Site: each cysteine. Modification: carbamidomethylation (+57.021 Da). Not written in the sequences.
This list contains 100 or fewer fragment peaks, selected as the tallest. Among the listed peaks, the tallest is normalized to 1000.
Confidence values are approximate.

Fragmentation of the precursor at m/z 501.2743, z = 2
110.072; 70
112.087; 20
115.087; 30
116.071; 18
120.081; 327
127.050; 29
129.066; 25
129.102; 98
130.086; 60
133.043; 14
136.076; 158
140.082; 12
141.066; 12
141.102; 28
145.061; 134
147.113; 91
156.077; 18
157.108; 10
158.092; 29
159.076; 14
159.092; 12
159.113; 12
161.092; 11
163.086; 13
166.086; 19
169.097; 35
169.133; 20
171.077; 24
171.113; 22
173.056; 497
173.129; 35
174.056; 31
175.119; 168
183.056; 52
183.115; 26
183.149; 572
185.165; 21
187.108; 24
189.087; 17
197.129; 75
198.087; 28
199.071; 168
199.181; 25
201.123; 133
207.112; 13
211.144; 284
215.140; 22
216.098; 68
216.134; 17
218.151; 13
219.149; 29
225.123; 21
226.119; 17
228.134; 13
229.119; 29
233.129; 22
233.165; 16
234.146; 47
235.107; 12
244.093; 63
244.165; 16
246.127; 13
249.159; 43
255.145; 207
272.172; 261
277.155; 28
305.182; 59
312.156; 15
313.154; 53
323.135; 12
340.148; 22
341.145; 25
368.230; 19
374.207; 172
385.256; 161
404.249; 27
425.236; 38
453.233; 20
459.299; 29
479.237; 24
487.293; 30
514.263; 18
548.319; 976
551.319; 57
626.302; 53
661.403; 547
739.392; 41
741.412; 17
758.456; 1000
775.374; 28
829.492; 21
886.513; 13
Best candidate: N[Deamidated]GAPLYIPR
Assignment confidence: 0.99
Chemical formula: C46H72N12O13
Share of listed intensity explained: 71%
Neutral mass: 1000.534 Da
Order taken from the database: none
Assignments: 112.087 R-NH3 immonium, 129.066 GA internal, 136.076 Y immonium, 141.102 AP-CO internal, 145.061 a2, 157.108 y1-H2O, 158.092 y1-NH3, 169.097 AP internal, 173.056 b2, 175.119 y1, 183.149 PL-CO internal, 211.144 PL internal, 216.098 a3, 226.119 GAP internal, 244.093 b3, 249.159 LY-CO internal, 255.145 y2-NH3, 272.172 y2, 277.155 LY internal, 323.135 b4-H2O, 341.145 b4, 368.230 y3-NH3, 374.207 PLY internal, 385.256 y3, 487.293 PLYI internal, 548.319 y4, 661.403 y5, 758.456 y6, 829.492 y7, 886.513 y8

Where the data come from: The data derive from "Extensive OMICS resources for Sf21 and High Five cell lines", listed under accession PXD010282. The study covers Spodoptera frugiperda and Trichoplusia ni. Conditions of this sample: strain: Sf21; material: cells; extract: tryptic peptides, high pH reversed-phase prefractionated; method: MaxQuant Andromeda peak list, HCD FTMS. Proteins were proteolysed with trypsin. Peaks come from MaxQuant's processed lists, in which most multiply charged fragments are given as 1+.